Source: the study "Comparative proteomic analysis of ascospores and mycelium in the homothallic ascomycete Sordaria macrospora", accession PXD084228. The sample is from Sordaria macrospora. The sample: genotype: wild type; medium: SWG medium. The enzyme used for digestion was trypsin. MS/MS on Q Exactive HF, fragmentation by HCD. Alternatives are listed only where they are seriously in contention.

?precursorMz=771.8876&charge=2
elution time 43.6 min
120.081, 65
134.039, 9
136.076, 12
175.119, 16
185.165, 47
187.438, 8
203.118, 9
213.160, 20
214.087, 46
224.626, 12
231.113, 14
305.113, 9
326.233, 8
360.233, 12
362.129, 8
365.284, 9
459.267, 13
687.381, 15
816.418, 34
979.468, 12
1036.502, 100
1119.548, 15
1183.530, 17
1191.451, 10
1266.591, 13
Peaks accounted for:
y_1 +R	175.119
y_4 +QGV	459.267
y_6 +EV	687.381
y_7 +E	816.418
y_8 +Y	979.468
y_9 +G	1036.502
y_10 +M[Oxidation]	1183.530
b_2 +VL	213.160
b_3 +F	360.233
y_10-CH4SO	1119.548
a_2	185.165
imm. F	120.081
imm. Y	136.076
What it could be:
- VLFM[Oxidation]GYEEVQGVR (confidence 99%)
PTMs: oxidation on M4; Molecular formula: C69H107N17O21S; Precursor mass error: +3.8 ppm; Matched intensity: 71%; Bond coverage: 8 of 12; Precursor neutral mass: 1541.761 Da